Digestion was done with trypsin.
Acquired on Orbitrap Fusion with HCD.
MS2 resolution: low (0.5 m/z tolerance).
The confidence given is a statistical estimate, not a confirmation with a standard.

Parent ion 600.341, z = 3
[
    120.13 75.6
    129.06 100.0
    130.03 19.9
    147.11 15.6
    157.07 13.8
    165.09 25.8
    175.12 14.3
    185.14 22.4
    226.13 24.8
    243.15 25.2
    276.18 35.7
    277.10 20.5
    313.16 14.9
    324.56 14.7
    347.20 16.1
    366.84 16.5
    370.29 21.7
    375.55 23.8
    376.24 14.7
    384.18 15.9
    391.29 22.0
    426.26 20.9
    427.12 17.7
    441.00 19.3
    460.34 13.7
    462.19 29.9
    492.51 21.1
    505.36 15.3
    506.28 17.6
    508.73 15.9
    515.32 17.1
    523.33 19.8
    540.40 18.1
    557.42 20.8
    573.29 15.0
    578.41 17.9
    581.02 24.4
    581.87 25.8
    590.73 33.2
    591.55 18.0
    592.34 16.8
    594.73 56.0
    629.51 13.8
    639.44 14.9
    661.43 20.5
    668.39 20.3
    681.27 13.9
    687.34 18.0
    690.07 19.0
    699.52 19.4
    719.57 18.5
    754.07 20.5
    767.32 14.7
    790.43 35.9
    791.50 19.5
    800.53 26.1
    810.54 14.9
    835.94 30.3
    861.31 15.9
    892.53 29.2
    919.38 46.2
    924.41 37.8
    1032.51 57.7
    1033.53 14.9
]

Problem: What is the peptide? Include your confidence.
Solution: KAILNKVIEAEQWEK
P(correct): 99%

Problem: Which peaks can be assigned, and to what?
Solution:
mz,ion
129.06,y1-H2O
1032.51,y8
594.73,parent-H2O+++
919.38,y7
790.43,y6
276.18,y2
835.94,y14++
462.19,y3
800.53,y13++
426.26,b4
668.39,b6
523.33,b5-NH3
791.50,y6 iso1
441.00,b8++
540.40,b5
687.34,y11++
384.18,b7++
147.11,y1
505.36,b9++
573.29,y4-NH3
1033.53,y8 iso1
313.16,b3
767.32,b7
157.07,b3++
460.34,y7++

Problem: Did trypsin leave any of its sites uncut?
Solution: The chain stayed uncut after K1 and K6, which makes 2.

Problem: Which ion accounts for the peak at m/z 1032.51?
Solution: m/z: 1032.51 | Ion: y8 | Description: the last 8 residues (IEAEQWEK), charge 1+